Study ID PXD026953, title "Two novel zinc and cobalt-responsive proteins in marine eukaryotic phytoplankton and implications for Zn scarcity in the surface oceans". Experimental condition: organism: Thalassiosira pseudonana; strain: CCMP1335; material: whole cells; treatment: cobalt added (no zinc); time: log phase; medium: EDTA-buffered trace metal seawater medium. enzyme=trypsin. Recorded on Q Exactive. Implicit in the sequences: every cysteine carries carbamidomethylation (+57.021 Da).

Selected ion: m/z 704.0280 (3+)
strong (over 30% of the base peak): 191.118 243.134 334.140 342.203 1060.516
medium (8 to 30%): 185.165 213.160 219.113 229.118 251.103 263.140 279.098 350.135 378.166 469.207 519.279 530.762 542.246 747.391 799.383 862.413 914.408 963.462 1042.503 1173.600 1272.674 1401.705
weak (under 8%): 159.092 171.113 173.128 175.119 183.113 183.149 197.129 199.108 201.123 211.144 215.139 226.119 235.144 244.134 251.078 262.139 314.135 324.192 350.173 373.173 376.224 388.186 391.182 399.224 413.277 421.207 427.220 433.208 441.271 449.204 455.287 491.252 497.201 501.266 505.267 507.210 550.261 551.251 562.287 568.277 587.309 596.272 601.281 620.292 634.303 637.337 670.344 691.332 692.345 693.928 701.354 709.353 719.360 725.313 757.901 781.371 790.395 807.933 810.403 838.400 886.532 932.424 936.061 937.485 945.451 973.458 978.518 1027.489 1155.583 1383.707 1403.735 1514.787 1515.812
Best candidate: FADYVIEVLPTDLDKEDK
Posterior probability: 99%
PTMs: none | Chemical formula: C96H148N20O33 | Precursor error: +4.9 ppm | Source protein: Phosphoribulokinase (PRK1, B8BZ40) | Position in protein: 230-247
Fragment assignments: 1060.516 -> y9, 334.140 -> b3, 342.203 -> int(VIE), 191.118 -> a2, 243.134 -> int(IE), 219.113 -> b2, 279.098 -> int(DY), 1173.600 -> y10, 378.166 -> int(DYV), 251.103 -> int(DY-CO), 1272.674 -> y11, 519.279 -> y4, 530.762 -> y9++, 229.118 -> int(EV), 185.165 -> int(VI-CO), 1401.705 -> y12, 469.207 -> a4, 747.391 -> y6, 862.413 -> y7, 963.462 -> y8, 350.135 -> int(ADY), 213.160 -> int(VI), 263.140 -> int(YV), 542.246 -> int(PTDLD), 1042.503 -> y9-H2O, 838.400 -> b7, 215.139 -> int(IE-CO), 441.271 -> int(VIEV), 596.272 -> b5, 314.135 -> int(PTD), 235.144 -> int(YV-CO), 201.123 -> int(EV-CO), 634.303 -> y5, 262.139 -> y2, 449.204 -> int(ADYV), 670.344 -> int(PTDLDK), 497.201 -> b4, 568.277 -> a5, 491.252 -> int(DYVI), 1514.787 -> y13, 587.309 -> y10++, 244.134 -> y2-H2O, 171.113 -> int(PT-CO), 427.220 -> int(LPTD), 757.901 -> y13++, 709.353 -> b6, 701.354 -> y12++, 373.173 -> y3-H2O, 505.267 -> int(YVIE), 692.345 -> y12-H2O++, 391.182 -> y3, 1383.707 -> y12-H2O, 199.108 -> int(PT), 455.287 -> int(IEVL), 183.149 -> int(LP-CO), 324.192 -> int(VIE-H2O), 945.451 -> y8-H2O, 1155.583 -> y10-H2O, 810.403 -> a7, 211.144 -> int(LP), 376.224 -> int(YVI), 501.266 -> y4-H2O